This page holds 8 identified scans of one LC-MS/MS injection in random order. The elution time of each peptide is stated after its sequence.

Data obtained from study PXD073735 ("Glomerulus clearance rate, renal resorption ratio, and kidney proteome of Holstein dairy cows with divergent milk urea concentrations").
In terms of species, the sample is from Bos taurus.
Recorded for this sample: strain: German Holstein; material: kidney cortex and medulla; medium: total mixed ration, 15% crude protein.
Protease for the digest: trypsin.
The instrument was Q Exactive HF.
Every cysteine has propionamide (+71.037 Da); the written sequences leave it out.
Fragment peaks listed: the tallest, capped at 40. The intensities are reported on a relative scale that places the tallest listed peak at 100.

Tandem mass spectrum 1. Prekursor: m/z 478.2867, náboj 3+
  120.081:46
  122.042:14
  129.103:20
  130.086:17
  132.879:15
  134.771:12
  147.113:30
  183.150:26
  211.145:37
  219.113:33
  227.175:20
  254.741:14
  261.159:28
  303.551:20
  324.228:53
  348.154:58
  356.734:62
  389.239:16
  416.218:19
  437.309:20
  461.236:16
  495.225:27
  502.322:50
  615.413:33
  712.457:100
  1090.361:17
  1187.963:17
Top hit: FAEFLLPLLIEK - almost certain, 99%
Peak assignments:
y6	712.457
y6++	356.734
b3	348.154
int. LLP	324.228
y4	502.322
F immonium	120.081
int. LP	211.145
y5	615.413
b2	219.113
y1	147.113
int. FL	261.159
b4	495.225
int. LP-CO	183.150
int. LL	227.175
y1-H2O	129.103
int. LLPL	437.309
y1-NH3	130.086
y3	389.239
int. AEFL	461.236
Eluted at 86.9 min

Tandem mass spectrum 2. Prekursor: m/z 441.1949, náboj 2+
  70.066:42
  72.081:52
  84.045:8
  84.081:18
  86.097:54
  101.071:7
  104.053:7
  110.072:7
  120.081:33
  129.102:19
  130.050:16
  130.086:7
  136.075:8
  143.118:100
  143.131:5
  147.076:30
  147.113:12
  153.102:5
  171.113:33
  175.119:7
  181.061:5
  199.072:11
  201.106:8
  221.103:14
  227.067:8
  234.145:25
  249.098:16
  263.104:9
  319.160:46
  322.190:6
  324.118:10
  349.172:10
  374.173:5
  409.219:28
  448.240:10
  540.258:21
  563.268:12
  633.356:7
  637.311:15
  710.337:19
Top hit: EDPMSFR - almost certain, 99%
Peak assignments:
y5++	319.160
P immonium	70.066
F immonium	120.081
y3	409.219
y4	540.258
y5	637.311
b3-H2O	324.118
E-H2O immonium	84.045
b2-H2O	227.067
M immonium	104.053
y1	175.119
y2	322.190
Looks chimeric with: AVFDVDSK/2 at m/z 440.72, with y1 147.113, b2 171.113, y2 234.145, y3 349.172, y4 448.240, y5 563.268, y6 710.337
Eluted at 38.6 min

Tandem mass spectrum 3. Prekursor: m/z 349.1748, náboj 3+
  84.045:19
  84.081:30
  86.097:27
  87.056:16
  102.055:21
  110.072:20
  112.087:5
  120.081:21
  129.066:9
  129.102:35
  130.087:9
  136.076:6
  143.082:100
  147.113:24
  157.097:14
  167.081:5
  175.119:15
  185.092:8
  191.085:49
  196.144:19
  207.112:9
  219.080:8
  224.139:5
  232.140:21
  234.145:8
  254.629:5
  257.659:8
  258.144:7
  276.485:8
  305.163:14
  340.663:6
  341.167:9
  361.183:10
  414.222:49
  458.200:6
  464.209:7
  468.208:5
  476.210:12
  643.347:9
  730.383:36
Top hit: SMPSNERPK - almost certain, 99%
Peak assignments:
a2	191.085
y7++	414.222
y6	730.383
y1-H2O	129.102
K-NH3 immonium	84.081
y1	147.113
E immonium	102.055
E-H2O immonium	84.045
N immonium	87.056
y5	643.347
y1-NH3	130.087
b2	219.080
y7+++	276.485
R-NH3 immonium	112.087
Eluted at 9.6 min

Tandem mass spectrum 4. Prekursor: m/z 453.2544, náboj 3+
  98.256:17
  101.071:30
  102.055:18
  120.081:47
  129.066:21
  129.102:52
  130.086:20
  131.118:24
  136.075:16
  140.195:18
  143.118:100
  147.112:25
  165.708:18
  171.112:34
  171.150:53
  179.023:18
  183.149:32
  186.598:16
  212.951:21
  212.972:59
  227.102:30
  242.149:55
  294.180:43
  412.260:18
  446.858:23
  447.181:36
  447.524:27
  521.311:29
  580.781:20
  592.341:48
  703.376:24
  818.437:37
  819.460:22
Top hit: GLLQQPEAGGIFK - almost certain, 99%
Peak assignments:
a2	143.118
int. LQ	242.149
y1-H2O	129.102
y6	592.341
F immonium	120.081
y2	294.180
y8	818.437
b2	171.112
int. PE	227.102
Q immonium	101.071
y5	521.311
y1	147.112
y7-H2O	703.376
int. AG	129.066
y1-NH3	130.086
b4	412.260
E immonium	102.055
Eluted at 62.0 min

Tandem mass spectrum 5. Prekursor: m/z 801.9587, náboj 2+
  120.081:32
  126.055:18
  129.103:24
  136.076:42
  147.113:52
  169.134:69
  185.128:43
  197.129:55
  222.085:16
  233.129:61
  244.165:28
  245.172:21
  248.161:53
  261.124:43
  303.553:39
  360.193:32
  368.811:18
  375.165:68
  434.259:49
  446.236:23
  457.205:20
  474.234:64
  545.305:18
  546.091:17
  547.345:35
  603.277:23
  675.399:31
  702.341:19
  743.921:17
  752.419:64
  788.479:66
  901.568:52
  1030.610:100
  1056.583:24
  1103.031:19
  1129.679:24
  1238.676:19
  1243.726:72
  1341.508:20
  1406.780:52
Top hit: VPYNVEILQLSVTK - almost certain, 99%
Peak assignments:
y9	1030.610
y11	1243.726
a2	169.134
int. PYN	375.165
y7	788.479
b4	474.234
y13++	752.419
int. PY-CO	233.129
b2	197.129
y2	248.161
y8	901.568
y12	1406.780
y1	147.113
y4	434.259
int. PY	261.124
Y immonium	136.076
y5	547.345
b3	360.193
y6	675.399
y10	1129.679
y1-H2O	129.103
b9	1056.583
a4	446.236
int. PYNVE	603.277
b4-NH3	457.205
b6	702.341
b11-H2O	1238.676
y13-NH3++	743.921
Eluted at 73.8 min

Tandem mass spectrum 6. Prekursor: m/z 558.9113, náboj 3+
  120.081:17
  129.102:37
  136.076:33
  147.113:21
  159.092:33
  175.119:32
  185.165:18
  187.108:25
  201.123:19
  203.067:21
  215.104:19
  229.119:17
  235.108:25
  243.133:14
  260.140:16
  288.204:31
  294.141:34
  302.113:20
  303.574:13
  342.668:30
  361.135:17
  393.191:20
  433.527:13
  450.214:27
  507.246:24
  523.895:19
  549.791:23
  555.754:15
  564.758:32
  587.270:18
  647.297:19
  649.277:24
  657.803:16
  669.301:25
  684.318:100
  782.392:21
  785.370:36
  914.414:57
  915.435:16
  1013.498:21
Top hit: SDGTWDVETPHGSMR - almost certain, 99%
Peak assignments:
y6	684.318
y8	914.414
y7	785.370
y5++	294.141
W immonium	159.092
y1	175.119
y10++	564.758
y6++	342.668
y4	450.214
int. DV-CO	187.108
y9++	507.246
y11-NH3++	649.277
b2	203.067
y3	393.191
int. WD	302.113
int. DV	215.104
int. VE-CO	201.123
y5	587.270
b4	361.135
int. VE	229.119
y11++	657.803
y10-H2O++	555.754
Eluted at 43.1 min

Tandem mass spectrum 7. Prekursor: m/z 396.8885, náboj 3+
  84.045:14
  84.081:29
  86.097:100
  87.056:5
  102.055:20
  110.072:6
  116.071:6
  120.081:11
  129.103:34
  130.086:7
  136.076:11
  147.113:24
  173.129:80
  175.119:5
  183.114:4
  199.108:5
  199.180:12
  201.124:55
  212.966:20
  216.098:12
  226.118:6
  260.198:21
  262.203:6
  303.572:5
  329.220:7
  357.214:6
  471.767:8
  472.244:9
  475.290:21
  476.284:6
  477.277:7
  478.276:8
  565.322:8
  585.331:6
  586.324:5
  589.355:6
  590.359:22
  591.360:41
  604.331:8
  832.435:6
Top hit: DIKDLESQIK - almost certain, 99%
Peak assignments:
L/I immonium	86.097
a2	201.124
y1-H2O	129.103
K-NH3 immonium	84.081
y1	147.113
y2	260.198
y4	475.290
E immonium	102.055
E-H2O immonium	84.045
int. SQ	216.098
b4	472.244
y5	604.331
y8-H2O++	471.767
a3	329.220
y1-NH3	130.086
y7	832.435
b3	357.214
b5	585.331
y5-H2O	586.324
Eluted at 49.0 min

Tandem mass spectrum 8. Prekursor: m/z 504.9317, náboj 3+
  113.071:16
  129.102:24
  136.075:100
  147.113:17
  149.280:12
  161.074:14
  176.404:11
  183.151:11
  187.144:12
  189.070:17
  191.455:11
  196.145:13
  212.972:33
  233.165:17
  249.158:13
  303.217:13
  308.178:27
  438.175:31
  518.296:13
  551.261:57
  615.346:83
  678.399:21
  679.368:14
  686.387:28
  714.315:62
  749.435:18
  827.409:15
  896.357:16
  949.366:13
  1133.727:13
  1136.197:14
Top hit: HGNEIYIAPSGVQK - almost certain, 99%
Peak assignments:
Y immonium	136.075
y6	615.346
b6	714.315
b5	551.261
b4	438.175
y7	686.387
y6++	308.178
y1-H2O	129.102
y1	147.113
b7	827.409
y13-H2O++	679.368
y5	518.296
Eluted at 37.4 min